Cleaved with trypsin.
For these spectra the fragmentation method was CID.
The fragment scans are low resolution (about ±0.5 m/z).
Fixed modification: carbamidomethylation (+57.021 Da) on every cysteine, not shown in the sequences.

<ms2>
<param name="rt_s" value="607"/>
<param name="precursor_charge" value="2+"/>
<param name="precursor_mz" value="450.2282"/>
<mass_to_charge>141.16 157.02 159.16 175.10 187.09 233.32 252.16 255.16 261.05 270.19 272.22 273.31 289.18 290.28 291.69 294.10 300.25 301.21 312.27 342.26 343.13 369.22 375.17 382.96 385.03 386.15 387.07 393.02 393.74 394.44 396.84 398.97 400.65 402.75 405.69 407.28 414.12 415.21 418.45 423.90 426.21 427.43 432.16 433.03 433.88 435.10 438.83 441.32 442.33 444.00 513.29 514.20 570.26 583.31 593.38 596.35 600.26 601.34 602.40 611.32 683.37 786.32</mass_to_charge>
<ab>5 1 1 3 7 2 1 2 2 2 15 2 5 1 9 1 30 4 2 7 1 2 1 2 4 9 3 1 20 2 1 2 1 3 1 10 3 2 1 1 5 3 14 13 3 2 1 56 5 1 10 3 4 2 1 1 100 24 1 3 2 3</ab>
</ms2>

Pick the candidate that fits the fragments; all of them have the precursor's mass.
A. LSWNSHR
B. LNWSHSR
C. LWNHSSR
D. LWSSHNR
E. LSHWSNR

D. b and y ions matched: 7 for A, 5 for B, 6 for C, 10 for D and 5 for E.

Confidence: 98%
Fragment assignments:
- y5, 600.26
- precursor-H2O²⁺, 441.32
- b2, 300.25
- y5+i, 601.34
- y6²⁺, 393.74
- a2, 272.22
- y4, 513.29
- y5-H2O²⁺, 291.69
- y3, 426.21
- y2, 289.18
- y6, 786.32
- y4+i, 514.20
- y1, 175.10
- b5, 611.32